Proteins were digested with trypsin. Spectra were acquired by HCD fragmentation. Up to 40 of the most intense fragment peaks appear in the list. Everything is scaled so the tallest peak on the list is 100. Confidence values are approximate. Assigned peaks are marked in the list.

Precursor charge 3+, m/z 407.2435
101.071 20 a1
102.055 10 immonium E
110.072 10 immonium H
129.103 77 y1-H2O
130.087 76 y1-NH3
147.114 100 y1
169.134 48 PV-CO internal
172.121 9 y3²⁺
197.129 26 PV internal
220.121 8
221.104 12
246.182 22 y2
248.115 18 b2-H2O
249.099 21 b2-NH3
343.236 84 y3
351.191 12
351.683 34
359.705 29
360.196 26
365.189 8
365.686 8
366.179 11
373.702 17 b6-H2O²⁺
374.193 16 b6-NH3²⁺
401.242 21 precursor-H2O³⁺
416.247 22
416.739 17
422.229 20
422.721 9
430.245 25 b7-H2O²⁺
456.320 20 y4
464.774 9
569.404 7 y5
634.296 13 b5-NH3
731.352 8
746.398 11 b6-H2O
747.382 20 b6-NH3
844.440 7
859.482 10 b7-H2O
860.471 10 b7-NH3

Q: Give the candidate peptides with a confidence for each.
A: QHKEQLLPVK
Match confidence: confident, 99%